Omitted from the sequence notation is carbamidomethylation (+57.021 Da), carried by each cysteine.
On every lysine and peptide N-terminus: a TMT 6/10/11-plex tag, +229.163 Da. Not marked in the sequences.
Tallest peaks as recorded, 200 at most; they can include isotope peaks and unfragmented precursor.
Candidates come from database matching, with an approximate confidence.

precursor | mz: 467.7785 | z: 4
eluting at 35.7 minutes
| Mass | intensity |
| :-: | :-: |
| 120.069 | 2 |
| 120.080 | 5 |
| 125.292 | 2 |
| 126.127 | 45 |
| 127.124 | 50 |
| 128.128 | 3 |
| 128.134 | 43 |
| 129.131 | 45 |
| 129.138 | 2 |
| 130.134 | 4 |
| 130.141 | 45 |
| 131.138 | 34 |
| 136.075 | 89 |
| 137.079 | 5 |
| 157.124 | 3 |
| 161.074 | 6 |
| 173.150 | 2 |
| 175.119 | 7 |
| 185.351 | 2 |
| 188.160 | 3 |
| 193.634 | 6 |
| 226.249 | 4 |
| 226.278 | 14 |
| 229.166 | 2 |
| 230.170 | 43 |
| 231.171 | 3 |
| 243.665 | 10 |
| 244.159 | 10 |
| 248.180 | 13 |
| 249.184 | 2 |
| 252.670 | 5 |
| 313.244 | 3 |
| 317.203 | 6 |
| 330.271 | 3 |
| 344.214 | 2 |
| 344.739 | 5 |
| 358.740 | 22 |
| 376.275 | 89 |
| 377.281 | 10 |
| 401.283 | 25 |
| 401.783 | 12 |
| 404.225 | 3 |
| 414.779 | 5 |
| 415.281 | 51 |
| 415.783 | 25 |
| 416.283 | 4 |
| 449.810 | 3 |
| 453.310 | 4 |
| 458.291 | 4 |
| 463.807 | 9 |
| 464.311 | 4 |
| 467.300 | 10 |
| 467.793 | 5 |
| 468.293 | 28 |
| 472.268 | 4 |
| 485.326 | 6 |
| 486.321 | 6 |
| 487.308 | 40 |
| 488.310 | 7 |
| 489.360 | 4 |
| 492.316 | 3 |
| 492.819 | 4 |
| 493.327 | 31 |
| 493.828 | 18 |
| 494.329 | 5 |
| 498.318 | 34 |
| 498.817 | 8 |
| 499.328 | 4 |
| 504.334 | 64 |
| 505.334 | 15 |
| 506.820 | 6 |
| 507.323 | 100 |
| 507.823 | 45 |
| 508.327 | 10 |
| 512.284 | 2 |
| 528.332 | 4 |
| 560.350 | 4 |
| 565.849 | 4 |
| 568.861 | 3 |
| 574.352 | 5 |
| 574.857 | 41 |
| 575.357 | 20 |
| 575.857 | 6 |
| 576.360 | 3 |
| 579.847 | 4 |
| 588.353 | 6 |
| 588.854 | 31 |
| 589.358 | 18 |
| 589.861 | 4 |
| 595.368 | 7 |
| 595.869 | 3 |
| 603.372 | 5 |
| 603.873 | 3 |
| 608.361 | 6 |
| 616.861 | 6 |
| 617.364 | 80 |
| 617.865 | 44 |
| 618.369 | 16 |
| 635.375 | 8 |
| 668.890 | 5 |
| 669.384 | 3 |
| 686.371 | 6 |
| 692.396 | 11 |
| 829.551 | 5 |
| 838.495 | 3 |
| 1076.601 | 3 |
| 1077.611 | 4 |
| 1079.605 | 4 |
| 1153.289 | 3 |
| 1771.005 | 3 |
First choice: EKLPSYGMQK (confident)
Formula: C76[13C]12H145N16[15N]3O22S; Calculated mass: 1867.0846 Da; Precursor error: +0.2 ppm; Bonds covered: 8 of 9; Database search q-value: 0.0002; Taxon: Homo sapiens; Precursor neutral mass: 1867.085 Da; Residues the ladder does not order: E1-K2
Annotation: 126.127 is reporter, 127.124 is reporter, 128.128 is reporter, 128.134 is reporter, 129.131 is reporter, 129.138 is reporter, 130.134 is reporter, 130.141 is reporter, 131.138 is reporter, 136.075 is imm Y, 137.079 is imm Y 13C, 230.170 is intact tag, 231.171 is intact tag 13C, 244.159 is y2-NH3²⁺, 252.670 is y2²⁺, 358.740 is b2²⁺, 376.275 is y1, 377.281 is y1 13C, 415.281 is b3²⁺, 415.783 is b3²⁺ 13C, 416.283 is b3²⁺ 13C2, 463.807 is b4²⁺, 464.311 is b4²⁺ 13C, 486.321 is y2-H2O, 487.308 is y2-NH3, 488.310 is y2-NH3 13C, 498.318 is b5-H2O²⁺, 498.817 is b5-H2O²⁺ 13C, 504.334 is y2, 505.334 is y2 13C, 507.323 is b5²⁺, 507.823 is b5²⁺ 13C, 508.327 is b5²⁺ 13C2, 579.847 is b6-H2O²⁺, 588.854 is b6²⁺, 589.358 is b6²⁺ 13C, 589.861 is b6²⁺ 13C2, 608.361 is b7-H2O²⁺, 617.364 is b7²⁺, 617.865 is b7²⁺ 13C, 618.369 is b7²⁺ 13C2, 635.375 is y3, 692.396 is y4, 829.551 is b3

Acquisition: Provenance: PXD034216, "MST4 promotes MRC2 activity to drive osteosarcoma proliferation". Sample species: Homo sapiens. Recorded for this sample: strain: SaOS-2; material: osteosarcoma cells; tmt mix: MST4 overexpression and empty vector control, three replicates each. Digestion enzyme: trypsin. The mass spectrometer used was Orbitrap Fusion, with HCD as the fragmentation method.